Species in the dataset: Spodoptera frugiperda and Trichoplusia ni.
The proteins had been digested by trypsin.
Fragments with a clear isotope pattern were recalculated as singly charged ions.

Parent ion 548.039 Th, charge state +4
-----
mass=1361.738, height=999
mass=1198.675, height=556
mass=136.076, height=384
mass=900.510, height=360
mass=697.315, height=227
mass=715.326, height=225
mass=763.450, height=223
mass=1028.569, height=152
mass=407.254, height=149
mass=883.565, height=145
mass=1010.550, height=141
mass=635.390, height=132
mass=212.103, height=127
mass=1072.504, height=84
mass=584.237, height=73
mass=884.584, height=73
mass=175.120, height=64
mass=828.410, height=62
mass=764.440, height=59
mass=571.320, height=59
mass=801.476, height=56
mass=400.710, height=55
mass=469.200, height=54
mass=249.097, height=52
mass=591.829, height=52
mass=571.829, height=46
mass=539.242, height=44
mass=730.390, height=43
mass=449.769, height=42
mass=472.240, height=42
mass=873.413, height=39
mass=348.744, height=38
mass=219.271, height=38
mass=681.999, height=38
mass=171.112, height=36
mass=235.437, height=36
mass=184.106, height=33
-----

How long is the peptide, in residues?
It has 18 residues.

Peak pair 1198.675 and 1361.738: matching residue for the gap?
The gap amounts to 163.063; the matching residue is tyrosine (Y) at residue mass 163.063.

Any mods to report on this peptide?
No reportable modification.

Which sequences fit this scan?
ENKDDLLYGIQHQSLFLR
Conf.: 99%

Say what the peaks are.
1361.738 is y11, 1198.675 is y10, 136.076 is immonium Y, 900.510 is y7, 697.315 is b6-H2O, 715.326 is b6, 763.450 is y6, 1028.569 is y8, 1010.550 is y8-H2O, 635.390 is y5, 584.237 is b5-H2O, 175.120 is y1, 828.410 is b7, 730.390 is prec+++, 472.240 is KDDL internal, 171.112 is GI internal

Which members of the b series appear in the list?
b6 and b7.

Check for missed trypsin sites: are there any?
The number of missed sites is 1: after K3.

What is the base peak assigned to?
The peak at m/z 1361.738 is assigned to y11, which represents the last 11 residues (YGIQHQSLFLR), charge 1+.

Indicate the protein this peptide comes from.
RNA (guanine-9-)-methyltransferase domain-containing protein 1 (LOC113501930, A0A7E5WF67, Trichoplusia ni), residues 145 to 162.